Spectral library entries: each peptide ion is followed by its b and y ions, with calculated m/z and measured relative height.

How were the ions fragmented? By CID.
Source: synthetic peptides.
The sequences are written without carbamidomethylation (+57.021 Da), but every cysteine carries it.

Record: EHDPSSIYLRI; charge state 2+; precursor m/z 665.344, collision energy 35
1198.585(0.1%) = b10
1063.578(45.2%) = y9
1042.484(1.8%) = b9
948.551(100.0%) = y8
929.400(1.7%) = b8
851.499(4.5%) = y7
766.337(4.2%) = b7
764.466(9.0%) = y6
677.434(8.7%) = y5
653.253(2.4%) = b6
600.822(13.4%) = y10^2+
599.796(19.4%) = b10^2+
566.221(1.0%) = b5
564.350(36.2%) = y4
532.293(2.8%) = y9^2+
521.746(0.5%) = b9^2+
479.188(0.7%) = b4
474.779(0.6%) = y8^2+
465.204(0.2%) = b8^2+
426.253(0.2%) = y7^2+
401.287(10.5%) = y3
382.136(29.6%) = b3
339.221(0.4%) = y5^2+
327.130(0.4%) = b6^2+
288.203(11.9%) = y2
283.614(0.1%) = b5^2+
267.109(20.7%) = b2

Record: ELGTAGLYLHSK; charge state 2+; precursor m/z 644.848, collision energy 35
1159.647(0.4%) = y11
1142.584(5.0%) = b11
1055.552(15.9%) = b10
1046.563(29.8%) = y10
989.541(7.9%) = y9
918.493(4.4%) = b9
888.494(54.1%) = y8
817.457(100.0%) = y7
805.409(5.1%) = b8
760.435(15.0%) = y6
647.351(1.9%) = y5
580.327(12.2%) = y11^2+
571.796(4.3%) = b11^2+
529.262(1.1%) = b6
528.280(1.1%) = b10^2+
523.785(53.7%) = y10^2+
495.274(6.0%) = y9^2+
484.288(24.8%) = y4
472.240(6.2%) = b5
444.751(6.5%) = y8^2+
409.232(3.0%) = y7^2+
401.203(3.9%) = b4
371.204(22.4%) = y3
300.155(2.1%) = b3
243.134(5.7%) = b2
234.145(13.2%) = y2

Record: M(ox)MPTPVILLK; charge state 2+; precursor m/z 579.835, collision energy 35
1012.557(5.6%) = b9
1011.627(4.1%) = y9
899.473(2.9%) = b8
880.587(100.0%) = y8
786.389(3.3%) = b7
783.534(3.5%) = y7
682.486(6.9%) = y6
673.305(1.0%) = b6
585.433(0.1%) = y5
574.236(1.2%) = b5
506.317(6.6%) = y9^2+
486.365(2.7%) = y4
477.184(4.1%) = b4
440.797(10.4%) = y8^2+
392.271(1.1%) = y7^2+
376.136(2.1%) = b3
373.281(2.0%) = y3
293.220(0.7%) = y5^2+
279.083(20.9%) = b2
260.197(0.9%) = y2

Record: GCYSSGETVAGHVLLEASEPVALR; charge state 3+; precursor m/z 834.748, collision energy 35
1660.938(0.5%) = y16
1660.764(0.5%) = b16
1531.721(3.3%) = b15
1490.833(1.1%) = y14
1433.811(1.0%) = y13
1418.637(6.5%) = b14
1305.553(4.2%) = b13
1296.752(4.1%) = y12
1206.484(7.3%) = b12
1197.684(9.3%) = y11
1164.562(23.3%) = b23^2+
1143.092(55.4%) = y22^2+
1108.020(11.2%) = b22^2+
1084.600(31.2%) = y10
1072.502(8.9%) = b21^2+
1061.561(38.9%) = y21^2+
1022.968(7.5%) = b20^2+
1018.045(17.4%) = y20^2+
1012.404(22.0%) = b10
974.529(84.3%) = y19^2+
974.441(84.3%) = b19^2+
971.516(37.3%) = y9
946.018(10.1%) = y18^2+
941.367(12.3%) = b9
909.920(40.1%) = b18^2+
881.497(12.4%) = y17^2+
866.404(52.2%) = b17^2+
842.473(29.5%) = y8
842.299(29.5%) = b8
781.438(42.8%) = y15^2+
771.436(78.5%) = y7
766.364(24.5%) = b15^2+
745.920(33.3%) = y14^2+
741.251(19.4%) = b7
717.409(14.1%) = y13^2+
709.822(25.1%) = b14^2+
684.404(43.5%) = y6
653.280(5.9%) = b13^2+
612.208(7.3%) = b6
603.746(0.6%) = b12^2+
599.346(8.5%) = y11^2+
555.361(100.0%) = y5
555.187(100.0%) = b5
542.803(7.7%) = y10^2+
486.261(5.1%) = y9^2+
468.155(3.8%) = b4
458.309(3.8%) = y4
386.222(3.4%) = y7^2+
381.123(7.0%) = b3
359.240(5.4%) = y3
342.706(3.3%) = y6^2+
288.203(3.8%) = y2
278.184(1.5%) = y5^2+

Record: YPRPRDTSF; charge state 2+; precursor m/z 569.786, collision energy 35
975.501(0.9%) = y8
973.485(1.0%) = b8
886.453(0.3%) = b7
878.448(1.7%) = y7
785.405(0.6%) = b6
722.347(31.1%) = y6
670.378(1.3%) = b5
625.294(0.8%) = y5
514.277(1.0%) = b4
488.254(24.7%) = y8^2+
487.246(18.0%) = b8^2+
469.193(2.7%) = y4
443.730(9.3%) = b7^2+
439.728(16.3%) = y7^2+
417.224(8.9%) = b3
393.206(100.0%) = b6^2+
354.166(0.6%) = y3
335.693(11.0%) = b5^2+
313.151(0.3%) = y5^2+
261.123(1.5%) = b2
253.118(3.2%) = y2
166.086(1.5%) = y1

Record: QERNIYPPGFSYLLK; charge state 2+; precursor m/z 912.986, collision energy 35
1696.906(1.9%) = y14
1678.859(9.7%) = b14
1565.775(15.9%) = b13
1452.691(7.4%) = b12
1411.762(5.4%) = y12
1297.719(2.3%) = y11
1289.627(6.6%) = b11
1202.595(9.9%) = b10
1184.635(11.8%) = y10
1055.527(2.8%) = b9
1021.572(100.0%) = y9
998.505(1.0%) = b8
924.519(10.2%) = y8
901.453(5.8%) = b7
848.956(4.3%) = y14^2+
839.933(29.0%) = b14^2+
827.466(5.6%) = y7
804.400(99.8%) = b6
784.435(22.4%) = y13^2+
783.391(26.4%) = b13^2+
770.445(2.6%) = y6
726.849(12.6%) = b12^2+
706.385(0.5%) = y12^2+
649.363(3.4%) = y11^2+
645.317(5.1%) = b11^2+
641.337(7.1%) = b5
623.376(6.4%) = y5
601.801(3.9%) = b10^2+
592.821(0.9%) = y10^2+
536.344(3.1%) = y4
528.267(2.7%) = b9^2+
528.253(2.7%) = b4
511.289(1.3%) = y9^2+
499.756(0.5%) = b8^2+
451.230(0.7%) = b7^2+
414.237(2.7%) = y7^2+
414.210(2.7%) = b3
373.281(2.8%) = y3
260.197(1.3%) = y2
258.108(0.3%) = b2

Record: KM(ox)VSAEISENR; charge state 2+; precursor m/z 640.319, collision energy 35
1151.536(64.5%) = y10
1105.519(2.6%) = b10
1004.501(94.9%) = y9
991.477(20.0%) = b9
905.432(100.0%) = y8
862.434(2.8%) = b8
818.400(38.4%) = y7
775.402(12.0%) = b7
747.363(39.0%) = y6
662.318(9.3%) = b6
618.321(44.7%) = y5
576.272(23.6%) = y10^2+
553.263(0.5%) = b10^2+
533.275(6.1%) = b5
505.237(41.2%) = y4
502.754(0.6%) = y9^2+
496.242(0.1%) = b9^2+
462.238(2.2%) = b4
453.220(0.9%) = y8^2+
418.204(6.2%) = y3
388.205(0.5%) = b7^2+
375.206(6.1%) = b3
374.185(0.3%) = y6^2+
289.162(34.9%) = y2
276.138(10.1%) = b2
267.141(0.4%) = b5^2+

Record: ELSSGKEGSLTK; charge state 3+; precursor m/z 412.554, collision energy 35
993.521(0.1%) = y10
988.495(0.1%) = b10
906.489(0.1%) = y9
875.411(0.1%) = b9
819.457(0.1%) = y8
788.378(0.1%) = b8
762.436(0.1%) = y7
731.357(0.1%) = b7
634.341(12.3%) = y6
602.314(0.1%) = b6
553.806(1.6%) = y11^2+
545.275(0.9%) = b11^2+
505.298(18.0%) = y5
497.264(80.1%) = y10^2+
494.751(0.5%) = b10^2+
474.219(0.2%) = b5
453.748(56.0%) = y9^2+
448.277(4.3%) = y4
438.209(1.8%) = b9^2+
417.198(0.1%) = b4
410.232(0.1%) = y8^2+
394.693(100.0%) = b8^2+
381.721(14.7%) = y7^2+
366.182(0.2%) = b7^2+
361.245(6.0%) = y3
330.166(0.5%) = b3
317.674(2.5%) = y6^2+
301.661(0.2%) = b6^2+
253.153(3.2%) = y5^2+
248.160(3.4%) = y2
243.134(1.2%) = b2
224.642(0.1%) = y4^2+
181.126(0.6%) = y3^2+
147.113(1.5%) = y1

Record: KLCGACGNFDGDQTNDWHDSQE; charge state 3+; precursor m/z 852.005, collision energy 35
1753.690(0.2%) = b16
1693.636(0.1%) = y14
1638.664(0.5%) = b15
1546.568(1.4%) = y13
1524.621(0.6%) = b14
1431.541(2.5%) = y12
1423.573(2.5%) = b13
1374.519(1.3%) = y11
1295.514(8.7%) = b12
1259.492(5.0%) = y10
1213.456(3.6%) = y21^2+
1203.977(100.0%) = b21^2+
1180.487(4.6%) = b11
1156.914(4.1%) = y20^2+
1139.948(43.8%) = b20^2+
1131.434(34.4%) = y9
1123.466(14.6%) = b10
1096.431(12.8%) = b19^2+
1076.898(7.3%) = y19^2+
1048.388(1.7%) = y18^2+
1038.918(18.5%) = b18^2+
1030.386(21.8%) = y8
1008.439(10.1%) = b9
970.389(10.6%) = b17^2+
932.854(8.3%) = y16^2+
916.343(15.4%) = y7
904.343(2.1%) = y15^2+
877.349(17.3%) = b16^2+
861.371(7.7%) = b8
819.835(24.1%) = b15^2+
801.316(18.0%) = y6
773.787(13.5%) = y13^2+
762.814(27.1%) = b14^2+
747.328(5.3%) = b7
716.274(9.5%) = y12^2+
712.290(23.7%) = b13^2+
690.306(11.7%) = b6
687.763(2.8%) = y11^2+
648.261(14.1%) = b12^2+
630.250(7.7%) = y10^2+
615.237(11.4%) = y5
590.747(1.7%) = b11^2+
566.221(5.6%) = y9^2+
562.237(10.7%) = b10^2+
530.276(10.4%) = b5
515.697(0.7%) = y8^2+
504.723(6.2%) = b9^2+
478.178(1.9%) = y4
459.238(1.9%) = b4
458.675(0.8%) = y7^2+
431.189(0.6%) = b8^2+
402.217(4.8%) = b3
401.162(0.3%) = y6^2+
374.167(0.9%) = b7^2+
363.151(1.3%) = y3
308.122(0.4%) = y5^2+
276.119(2.8%) = y2
242.186(0.5%) = b2

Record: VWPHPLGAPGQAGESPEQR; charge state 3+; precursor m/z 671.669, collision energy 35
1493.734(0.2%) = y15
1484.728(0.3%) = b15
1397.696(0.5%) = b14
1268.653(1.1%) = b13
1211.632(3.3%) = b12
1155.539(1.3%) = y11
1140.595(9.0%) = b11
1058.486(1.8%) = y10
1012.536(5.7%) = b10
1001.465(2.1%) = y9
957.466(0.8%) = y18^2+
955.515(0.7%) = b9
919.945(7.3%) = b18^2+
873.406(36.8%) = y8
864.427(89.0%) = y17^2+
858.462(48.7%) = b8
855.915(32.6%) = b17^2+
815.900(1.0%) = y16^2+
802.369(76.6%) = y7
791.394(1.4%) = b16^2+
787.425(3.4%) = b7
747.371(17.6%) = y15^2+
745.348(21.3%) = y6
742.868(23.4%) = b15^2+
730.404(4.3%) = b6
699.352(53.9%) = b14^2+
642.302(6.3%) = y13^2+
634.830(36.9%) = b13^2+
617.319(16.0%) = b5
616.305(62.9%) = y5
613.792(6.5%) = y12^2+
606.320(100.0%) = b12^2+
578.273(75.3%) = y11^2+
570.801(76.7%) = b11^2+
529.273(46.7%) = y4
520.267(6.8%) = b4
506.772(2.3%) = b10^2+
501.236(5.9%) = y9^2+
478.261(3.4%) = b9^2+
437.207(8.7%) = y8^2+
432.220(2.4%) = y3
429.735(2.4%) = b8^2+
401.688(2.0%) = y7^2+
394.216(0.5%) = b7^2+
373.177(2.0%) = y6^2+
309.163(3.7%) = b5^2+
308.656(3.7%) = y5^2+
303.178(6.2%) = y2
286.155(16.7%) = b2
265.140(3.5%) = y4^2+

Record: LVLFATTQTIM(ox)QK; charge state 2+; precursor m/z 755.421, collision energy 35
1396.750(0.1%) = y12
1363.729(10.0%) = b12
1297.682(8.7%) = y11
1235.670(16.3%) = b11
1184.598(23.8%) = y10
1088.635(29.8%) = b10
1037.530(40.8%) = y9
975.551(17.7%) = b9
966.492(50.9%) = y8
874.503(25.1%) = b8
865.445(30.0%) = y7
764.397(16.6%) = y6
746.445(100.0%) = b7
698.879(5.1%) = y12^2+
649.345(55.4%) = y11^2+
645.397(12.5%) = b6
636.339(44.5%) = y5
592.803(10.0%) = y10^2+
544.349(12.9%) = b5
535.291(22.5%) = y4
519.268(1.3%) = y9^2+
483.750(0.9%) = y8^2+
473.312(8.8%) = b4
433.226(0.8%) = y7^2+
422.207(63.9%) = y3
326.244(7.9%) = b3
275.171(4.9%) = y2
213.160(0.9%) = b2

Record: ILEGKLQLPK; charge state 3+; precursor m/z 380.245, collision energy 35
895.561(0.1%) = b8
783.509(0.1%) = y7
782.477(0.2%) = b7
726.487(0.1%) = y6
654.419(0.1%) = b6
598.392(0.5%) = y5
541.334(0.3%) = b5
513.321(37.7%) = y9^2+
496.811(0.2%) = b9^2+
485.308(0.1%) = y4
456.779(100.0%) = y8^2+
448.284(36.4%) = b8^2+
413.239(0.1%) = b4
392.258(9.7%) = y7^2+
363.747(0.4%) = y6^2+
357.250(0.7%) = y3
356.218(0.9%) = b3
327.713(0.1%) = b6^2+
299.700(0.2%) = y5^2+
271.171(0.1%) = b5^2+
244.166(0.5%) = y2
243.158(0.3%) = y4^2+
227.175(13.6%) = b2
147.113(0.1%) = y1

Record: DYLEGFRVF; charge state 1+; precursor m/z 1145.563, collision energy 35
1030.536(100.0%) = y8
980.484(8.1%) = b8
881.415(17.2%) = b7
867.472(2.2%) = y7
754.388(1.2%) = y6
725.314(1.4%) = b6
625.346(21.6%) = y5
578.246(0.6%) = b5
568.324(0.9%) = y4
521.224(0.5%) = b4
421.256(0.5%) = y3
392.182(0.3%) = b3

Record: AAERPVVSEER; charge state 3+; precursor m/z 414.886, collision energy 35
939.489(0.2%) = b9
815.426(0.5%) = y7
810.447(0.2%) = b8
723.415(5.3%) = b7
718.373(0.3%) = y6
624.346(9.3%) = b6
619.305(5.1%) = y5
586.307(8.4%) = y10^2+
550.788(100.0%) = y9^2+
534.770(1.5%) = b10^2+
525.278(0.9%) = b5
520.236(30.6%) = y4
486.267(5.0%) = y8^2+
470.248(3.6%) = b9^2+
433.204(5.1%) = y3
428.225(1.3%) = b4
408.217(10.4%) = y7^2+
405.727(12.9%) = b8^2+
362.211(35.3%) = b7^2+
359.690(1.3%) = y6^2+
312.677(9.8%) = b6^2+
310.156(4.6%) = y5^2+
304.162(4.5%) = y2
272.124(3.7%) = b3
263.143(2.0%) = b5^2+
260.622(10.8%) = y4^2+
217.106(1.1%) = y3^2+
214.616(0.4%) = b4^2+
175.119(1.5%) = y1
143.081(5.6%) = b2